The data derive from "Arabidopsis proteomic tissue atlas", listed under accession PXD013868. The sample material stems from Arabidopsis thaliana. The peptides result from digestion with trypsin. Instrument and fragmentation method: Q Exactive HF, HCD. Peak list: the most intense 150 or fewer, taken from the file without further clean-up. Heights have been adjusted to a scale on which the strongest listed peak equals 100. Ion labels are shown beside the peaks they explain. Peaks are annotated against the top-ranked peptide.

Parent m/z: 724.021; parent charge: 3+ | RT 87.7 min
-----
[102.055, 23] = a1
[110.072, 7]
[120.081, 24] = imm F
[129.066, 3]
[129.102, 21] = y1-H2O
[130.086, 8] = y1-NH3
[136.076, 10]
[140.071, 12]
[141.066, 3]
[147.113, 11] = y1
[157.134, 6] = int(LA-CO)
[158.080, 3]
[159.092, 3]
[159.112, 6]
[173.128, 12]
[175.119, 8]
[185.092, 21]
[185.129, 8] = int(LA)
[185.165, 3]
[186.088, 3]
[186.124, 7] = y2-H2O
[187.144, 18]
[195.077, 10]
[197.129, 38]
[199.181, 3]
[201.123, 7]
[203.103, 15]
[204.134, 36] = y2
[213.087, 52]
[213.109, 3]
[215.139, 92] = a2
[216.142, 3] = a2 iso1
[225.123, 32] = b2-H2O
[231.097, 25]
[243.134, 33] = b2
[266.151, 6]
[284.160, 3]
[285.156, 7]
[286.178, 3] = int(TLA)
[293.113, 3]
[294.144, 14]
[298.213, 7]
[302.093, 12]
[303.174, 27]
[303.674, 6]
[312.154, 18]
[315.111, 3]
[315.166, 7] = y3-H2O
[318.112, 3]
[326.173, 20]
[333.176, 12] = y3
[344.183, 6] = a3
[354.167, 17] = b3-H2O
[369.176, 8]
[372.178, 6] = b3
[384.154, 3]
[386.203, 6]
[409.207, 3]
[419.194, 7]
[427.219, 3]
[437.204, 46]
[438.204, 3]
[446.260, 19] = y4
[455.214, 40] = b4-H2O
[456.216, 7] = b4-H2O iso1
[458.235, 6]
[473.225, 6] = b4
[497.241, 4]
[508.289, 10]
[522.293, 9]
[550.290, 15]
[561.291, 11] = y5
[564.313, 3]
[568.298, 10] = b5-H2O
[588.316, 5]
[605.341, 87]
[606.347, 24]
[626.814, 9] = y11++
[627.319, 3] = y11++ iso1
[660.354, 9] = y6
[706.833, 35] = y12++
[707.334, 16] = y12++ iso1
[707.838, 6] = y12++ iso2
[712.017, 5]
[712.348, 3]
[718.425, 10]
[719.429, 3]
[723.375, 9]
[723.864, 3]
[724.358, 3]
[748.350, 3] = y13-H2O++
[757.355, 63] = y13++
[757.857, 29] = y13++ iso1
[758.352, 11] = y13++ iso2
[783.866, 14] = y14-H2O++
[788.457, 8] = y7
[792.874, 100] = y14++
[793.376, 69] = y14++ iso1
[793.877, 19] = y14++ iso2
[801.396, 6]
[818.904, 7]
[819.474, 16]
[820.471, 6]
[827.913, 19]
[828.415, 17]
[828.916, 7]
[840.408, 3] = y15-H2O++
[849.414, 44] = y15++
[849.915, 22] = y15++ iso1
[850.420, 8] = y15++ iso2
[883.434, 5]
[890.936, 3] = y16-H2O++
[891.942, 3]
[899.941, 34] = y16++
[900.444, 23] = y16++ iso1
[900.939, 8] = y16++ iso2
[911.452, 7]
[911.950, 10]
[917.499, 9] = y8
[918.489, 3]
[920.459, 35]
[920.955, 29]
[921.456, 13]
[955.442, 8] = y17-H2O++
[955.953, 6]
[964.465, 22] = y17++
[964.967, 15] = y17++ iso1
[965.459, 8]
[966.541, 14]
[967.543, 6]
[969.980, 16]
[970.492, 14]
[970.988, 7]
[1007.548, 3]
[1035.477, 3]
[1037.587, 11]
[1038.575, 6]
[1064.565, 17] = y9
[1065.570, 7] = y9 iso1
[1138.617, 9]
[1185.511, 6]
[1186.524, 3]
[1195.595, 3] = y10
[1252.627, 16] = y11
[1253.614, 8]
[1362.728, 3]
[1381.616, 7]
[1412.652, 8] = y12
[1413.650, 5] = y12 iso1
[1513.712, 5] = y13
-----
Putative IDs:
#1 ELETLATC[Carbamidomethyl]GMFEKVDLEGK | firm, 99%
Elemental formula: C93H152N22O33S2
Theoretical neutral mass: 2169.0334 Da
Matched intensity: 53%
Observed mass: 2169.041 Da
Order not fixed by the main ion series: E1-L2
Looks chimeric with: ETVGQYESHTAFTLPGLYR, 3+, precursor 723.69. Ions: 175.119 y1; 231.097 b2; 508.289 y4; 605.341 y5; 718.425 y6; 819.474 y7; 966.541 y8